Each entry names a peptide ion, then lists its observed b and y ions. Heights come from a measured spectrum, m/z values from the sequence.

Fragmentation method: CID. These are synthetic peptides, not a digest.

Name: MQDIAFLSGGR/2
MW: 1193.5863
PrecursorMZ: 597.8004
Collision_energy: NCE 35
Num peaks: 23
175.119 1 y1
232.140 3 y2
245.143 4 y5^2+
260.106 25 b2
289.162 16 y3
354.195 1 y7^2+
375.133 32 b3
376.194 48 y4
468.251 1 y9^2+
488.217 27 b4
489.278 41 y5
532.280 12 y10^2+
559.254 21 b5
636.346 63 y6
706.323 14 b6
707.383 100 y7
819.407 17 b7
820.468 30 y8
906.439 12 b8
935.495 91 y9
963.460 1 b9
1020.482 3 b10
1063.553 5 y10

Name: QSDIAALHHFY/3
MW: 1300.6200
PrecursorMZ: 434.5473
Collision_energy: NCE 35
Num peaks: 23
182.081 44 y1
216.098 3 b2
302.137 13 y4^2+
329.150 47 y2
331.125 2 b3
358.679 66 y5^2+
394.198 89 y6^2+
429.716 52 y7^2+
444.209 2 b4
466.208 12 y3
486.259 42 y8^2+
487.246 37 b9^2+
515.246 3 b5
543.772 71 y9^2+
560.780 100 b10^2+
586.283 7 b6
587.288 41 y10^2+
603.267 42 y4
699.367 1 b7
716.352 22 y5
787.389 7 y6
858.426 1 y7
1086.537 1 y9

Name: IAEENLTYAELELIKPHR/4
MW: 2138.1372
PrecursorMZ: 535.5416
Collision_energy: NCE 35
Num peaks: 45
156.593 1 y2^2+
175.119 1 y1
185.128 4 b2
205.119 1 y3^2+
217.475 1 y5^3+
255.169 1 y6^3+
269.166 1 y4^2+
298.184 1 y7^3+
312.178 1 y2
314.171 1 b3
335.878 2 y8^3+
378.893 1 y9^3+
382.250 1 y6^2+
402.572 8 y10^3+
409.231 2 y3
443.214 1 b4
446.772 2 y7^2+
456.926 36 y11^3+
503.314 13 y8^2+
528.303 1 y13^3+
557.257 9 b5
567.835 15 y9^2+
603.354 57 y10^2+
609.332 1 y15^3+
650.410 1 y5
652.346 8 y16^3+
670.341 29 b6
676.025 2 y17^3+
684.885 100 y11^2+
735.409 29 y12^2+
763.494 1 y6
771.388 6 b7
791.951 1 y13^2+
848.973 1 y14^2+
865.964 1 b15^2+
892.536 1 y7
913.494 1 y15^2+
914.491 1 b16^2+
934.452 3 b8
1005.489 1 b9
1005.620 1 y8
1134.531 1 b10
1134.663 1 y9
1376.658 1 b12
1489.742 1 b13

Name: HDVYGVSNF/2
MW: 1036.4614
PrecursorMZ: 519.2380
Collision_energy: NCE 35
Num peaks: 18
166.086 8 y1
253.093 2 b2
258.116 1 b4^2+
280.129 8 y2
336.161 10 b6^2+
352.162 4 b3
367.161 60 y3
379.677 3 b7^2+
436.698 5 b8^2+
466.230 3 y4
515.225 1 b4
572.246 4 b5
671.315 100 b6
686.314 3 y6
758.347 13 b7
785.383 1 y7
872.390 20 b8
900.410 1 y8

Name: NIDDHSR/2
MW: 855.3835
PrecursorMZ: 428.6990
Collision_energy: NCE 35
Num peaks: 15
175.119 1 y1
228.134 15 b2
257.622 1 y4^2+
262.151 4 y2
298.127 1 b5^2+
315.136 7 y5^2+
343.161 3 b3
371.678 12 y6^2+
399.210 8 y3
458.188 2 b4
514.237 9 y4
595.247 2 b5
629.264 100 y5
682.279 1 b6
742.348 1 y6